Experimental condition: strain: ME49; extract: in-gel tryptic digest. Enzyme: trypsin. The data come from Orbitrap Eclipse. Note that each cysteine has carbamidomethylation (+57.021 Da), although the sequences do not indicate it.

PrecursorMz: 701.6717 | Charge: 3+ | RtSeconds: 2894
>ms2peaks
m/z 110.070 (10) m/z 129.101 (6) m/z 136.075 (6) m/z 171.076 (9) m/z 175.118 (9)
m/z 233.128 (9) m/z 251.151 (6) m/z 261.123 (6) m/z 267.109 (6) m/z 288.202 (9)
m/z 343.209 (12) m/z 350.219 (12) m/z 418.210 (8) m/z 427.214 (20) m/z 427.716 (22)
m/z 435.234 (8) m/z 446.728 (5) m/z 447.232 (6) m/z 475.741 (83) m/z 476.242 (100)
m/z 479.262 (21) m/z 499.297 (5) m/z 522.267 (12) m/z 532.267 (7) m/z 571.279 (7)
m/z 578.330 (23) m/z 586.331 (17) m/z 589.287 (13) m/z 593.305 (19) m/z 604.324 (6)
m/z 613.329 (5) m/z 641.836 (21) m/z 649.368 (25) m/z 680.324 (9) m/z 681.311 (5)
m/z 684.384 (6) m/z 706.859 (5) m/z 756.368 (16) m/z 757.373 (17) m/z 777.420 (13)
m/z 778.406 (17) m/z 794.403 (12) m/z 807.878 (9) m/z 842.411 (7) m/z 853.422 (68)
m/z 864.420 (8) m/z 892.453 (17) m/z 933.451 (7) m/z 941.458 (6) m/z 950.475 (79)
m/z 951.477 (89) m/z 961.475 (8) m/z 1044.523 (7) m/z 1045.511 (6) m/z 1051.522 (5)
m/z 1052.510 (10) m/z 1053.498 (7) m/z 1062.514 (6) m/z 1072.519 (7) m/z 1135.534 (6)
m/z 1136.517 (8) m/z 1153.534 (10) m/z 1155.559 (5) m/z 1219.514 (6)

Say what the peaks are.
110.070: H immonium
136.075: Y immonium
175.118: y1
233.128: PY-CO internal
261.123: PY internal
267.109: HE internal
350.219: b3
418.210: y3-NH3
427.214: y7++
427.716: y7++ M+1
435.234: y3
446.728: b8++
447.232: b8++ M+1
475.741: y8++
476.242: y8++ M+1
479.262: b4
522.267: y4
578.330: b5
593.305: y5
649.368: b6
756.368: y6
777.420: b7
853.422: y7
892.453: b8
933.451: y8-NH3
950.475: y8
951.477: y8 M+1
1051.522: y9
1153.534: b10

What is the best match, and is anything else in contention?
  LVHEVAQDCTPPYASPYR (confidence 99%)

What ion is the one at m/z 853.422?
m/z 853.422 represents y7, namely the last 7 residues (PYASPYR), charge 1+.

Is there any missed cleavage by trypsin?
There are none.

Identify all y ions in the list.
y1, y3, y4, y5, y6, y7, y8 and y9.

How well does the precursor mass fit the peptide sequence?
Error +2.0 ppm vs. calculated m/z 701.6703.